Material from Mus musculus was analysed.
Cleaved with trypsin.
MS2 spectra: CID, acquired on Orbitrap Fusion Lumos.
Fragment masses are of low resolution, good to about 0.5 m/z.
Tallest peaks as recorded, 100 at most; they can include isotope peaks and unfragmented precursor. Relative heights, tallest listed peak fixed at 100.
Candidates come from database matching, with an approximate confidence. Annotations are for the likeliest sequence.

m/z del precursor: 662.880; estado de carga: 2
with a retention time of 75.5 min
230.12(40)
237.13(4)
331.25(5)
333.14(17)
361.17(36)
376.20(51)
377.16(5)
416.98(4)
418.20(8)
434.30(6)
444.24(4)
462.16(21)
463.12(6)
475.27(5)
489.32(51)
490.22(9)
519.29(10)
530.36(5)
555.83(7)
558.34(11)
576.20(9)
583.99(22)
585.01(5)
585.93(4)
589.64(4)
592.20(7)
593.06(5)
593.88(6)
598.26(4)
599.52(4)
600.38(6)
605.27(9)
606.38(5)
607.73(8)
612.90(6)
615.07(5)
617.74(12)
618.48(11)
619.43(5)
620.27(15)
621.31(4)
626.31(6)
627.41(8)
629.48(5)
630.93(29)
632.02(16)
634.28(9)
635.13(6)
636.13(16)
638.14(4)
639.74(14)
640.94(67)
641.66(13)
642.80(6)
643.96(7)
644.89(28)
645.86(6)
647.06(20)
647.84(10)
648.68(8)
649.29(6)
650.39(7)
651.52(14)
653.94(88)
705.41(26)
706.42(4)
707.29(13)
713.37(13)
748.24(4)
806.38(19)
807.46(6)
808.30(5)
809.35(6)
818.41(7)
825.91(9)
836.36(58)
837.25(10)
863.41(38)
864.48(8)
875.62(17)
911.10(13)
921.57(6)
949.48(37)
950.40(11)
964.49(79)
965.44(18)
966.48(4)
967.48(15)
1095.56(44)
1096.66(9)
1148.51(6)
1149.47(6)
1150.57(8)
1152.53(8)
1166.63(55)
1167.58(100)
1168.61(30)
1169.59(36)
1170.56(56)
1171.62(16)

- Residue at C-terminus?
  K, lysine.

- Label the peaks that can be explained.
  333.14 a1
361.17 b1
376.20 y1
377.16 y1 iso1
434.30 a2
444.24 b2-18
462.16 b2
463.12 b2 iso1
489.32 y2
490.22 y2 iso1
519.29 b3
600.38 y3-18
618.48 y3
619.43 y3 iso1
620.27 b4
621.31 b4 iso1
653.94 precursor-18(2+)
705.41 y4
706.42 y4 iso1
707.29 b5
806.38 y5
807.46 y5 iso1
818.41 b6-18
836.36 b6
837.25 b6 iso1
863.41 y6
864.48 y6 iso1
949.48 b7
950.40 b7 iso1
964.49 y7
965.44 y7 iso1

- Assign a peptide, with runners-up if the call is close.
  [TMT6plex]-MTGTSELK[TMT6plex] (confident)

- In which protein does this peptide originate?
  Microtubule-associated protein (Map4, A0A0G2JFH2), residues 1041 to 1048.